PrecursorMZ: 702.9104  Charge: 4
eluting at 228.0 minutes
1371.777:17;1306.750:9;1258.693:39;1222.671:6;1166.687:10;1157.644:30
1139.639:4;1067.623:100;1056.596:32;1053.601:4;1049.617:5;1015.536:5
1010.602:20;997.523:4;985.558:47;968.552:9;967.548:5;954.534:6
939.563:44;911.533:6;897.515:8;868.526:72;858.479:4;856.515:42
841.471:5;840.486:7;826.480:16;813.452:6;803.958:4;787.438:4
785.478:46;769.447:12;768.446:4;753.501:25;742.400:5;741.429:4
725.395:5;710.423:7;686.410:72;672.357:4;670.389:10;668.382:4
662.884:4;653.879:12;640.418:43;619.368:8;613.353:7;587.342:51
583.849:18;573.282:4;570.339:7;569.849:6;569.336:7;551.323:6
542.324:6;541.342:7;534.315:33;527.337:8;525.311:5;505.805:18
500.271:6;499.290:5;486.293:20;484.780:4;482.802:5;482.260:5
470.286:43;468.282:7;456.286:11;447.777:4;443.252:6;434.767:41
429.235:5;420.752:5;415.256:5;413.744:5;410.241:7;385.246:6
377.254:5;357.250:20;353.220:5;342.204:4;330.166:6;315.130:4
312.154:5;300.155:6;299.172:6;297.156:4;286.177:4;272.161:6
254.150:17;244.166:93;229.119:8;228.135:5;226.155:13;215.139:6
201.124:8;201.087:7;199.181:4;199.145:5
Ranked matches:
1) VVRTALLDAAGVASLLTTAEAVVTEIPK	confident, 99%
PTMs: none
Monoisotopic mass: 2807.6008 Da
Mass error: +4.2 ppm
Share of listed intensity explained: 83%
Bond coverage: 22 of 27
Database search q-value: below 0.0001
Taxon: Mus musculus
Order taken from the database: R3-L6, P27-K28
Fragment matches: 244.166 y(2), 357.250 y(3), 486.293 y(4), 587.342 y(5), 686.410 y(6), 785.478 y(7), 856.515 y(8), 985.558 y(9), 1056.596 y(10), 1157.644 y(11), 1258.693 y(12), 1371.777 y(13), 199.145 b(2), 640.418 b(6), 753.501 b(7), 377.254 b(7)^2, 868.526 b(8), 434.767 b(8)^2, 939.563 b(9), 470.286 b(9)^2, 1010.602 b(10), 505.805 b(10)^2, 1067.623 b(11), 534.315 b(11)^2, 1166.687 b(12), 583.849 b(12)^2, 619.368 b(13)^2, 662.884 b(14)^2, 226.155 y(2)-H2O, 468.282 y(4)-H2O, 569.336 y(5)-H2O, 768.446 y(7)-NH3, 967.548 y(9)-H2O, 1139.639 y(11)-H2O, 813.452 y(16)-NH3^2, 1049.617 b(11)-H2O, 525.311 b(11)-H2O^2, 1306.750 b(14)-H2O, 653.879 b(14)-H2O^2, 710.423 b(15)-H2O^2, 1053.601 b(22)-NH3^2, 201.087 int. AE, 201.124 int. SL, 215.139 int. LT, 228.135 int. AGV, 229.119 int. LD, 254.150 int. ASL-H2O, 272.161 int. ASL, 286.177 int. TAL, 299.172 int. AAGV, 300.155 int. LDA, 312.154 int. VTE-H2O, 315.130 int. DAAG, 330.166 int. VTE, 342.204 int. LLD, 385.246 int. ASLL, 415.256 int. SLLT, 429.235 int. VVTE, 443.252 int. VTEI

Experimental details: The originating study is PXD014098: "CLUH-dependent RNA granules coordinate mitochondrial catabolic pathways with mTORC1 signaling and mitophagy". The sample under study is from Mus musculus. The sample: material: primary hepatocytes; genotype: liver-specific Cluh knockout. Protein digestion was performed with trypsin. Instrument and fragmentation method: Q Exactive, HCD.